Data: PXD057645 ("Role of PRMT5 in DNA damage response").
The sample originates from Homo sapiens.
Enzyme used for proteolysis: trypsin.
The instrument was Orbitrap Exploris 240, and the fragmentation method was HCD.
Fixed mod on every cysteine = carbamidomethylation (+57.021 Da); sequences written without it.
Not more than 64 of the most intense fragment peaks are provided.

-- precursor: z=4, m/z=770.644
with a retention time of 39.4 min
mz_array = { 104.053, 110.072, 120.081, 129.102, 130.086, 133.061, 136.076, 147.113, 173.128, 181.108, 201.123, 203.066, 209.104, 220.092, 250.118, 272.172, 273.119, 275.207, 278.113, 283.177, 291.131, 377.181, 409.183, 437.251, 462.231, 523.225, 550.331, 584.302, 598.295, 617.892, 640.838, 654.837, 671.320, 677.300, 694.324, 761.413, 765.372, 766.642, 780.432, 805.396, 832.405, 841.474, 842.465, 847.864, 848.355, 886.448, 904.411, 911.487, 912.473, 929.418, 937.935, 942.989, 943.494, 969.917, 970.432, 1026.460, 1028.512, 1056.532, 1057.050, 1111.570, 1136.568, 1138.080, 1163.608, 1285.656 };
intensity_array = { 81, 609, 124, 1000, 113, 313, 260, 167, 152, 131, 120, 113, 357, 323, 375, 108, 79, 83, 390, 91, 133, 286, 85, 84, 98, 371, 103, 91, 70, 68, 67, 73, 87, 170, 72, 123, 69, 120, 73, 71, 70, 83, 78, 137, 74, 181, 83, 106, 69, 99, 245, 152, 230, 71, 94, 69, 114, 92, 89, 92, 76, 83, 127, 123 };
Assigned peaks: 147.113 (y1 +K), 275.207 (y2 +K), 550.331 (y5 +AGF), 911.487 (y8 +MMV), 1285.656 (y11 +MDK), 886.448 (y16(2+)), 942.989 (y17(2+) +L), 1138.080 (y20(2+) +YNI), 209.104 (b2 +HA), 409.183 (b4 +AE), 523.225 (b5 +N), 677.300 (b7 +PG), 805.396 (b8 +K), 598.295 (b11(2+) +YNI), 654.837 (b12(2+) +L), 129.102 (y1-H2O), 130.086 (y1-NH3), 832.405 (b16-H2O(2+)), 181.108 (a2), 273.119 (internal-GTN), 283.177 (internal-PGK), 104.053 (Imm-M), 110.072 (Imm-H), 120.081 (Imm-F), 136.076 (Imm-Y), 943.494 (y17(2+) iso1)
Sequence: HAAENPGKYNILGTNTIMDKMMVAGFKK [high]
Modified residues: none
Chemical formula: C135H219N37O39S3
Explained intensity: 50%
Bonds covered: 12 of 27
Protein's organism: Homo sapiens
Precursor neutral mass: 3078.547 Da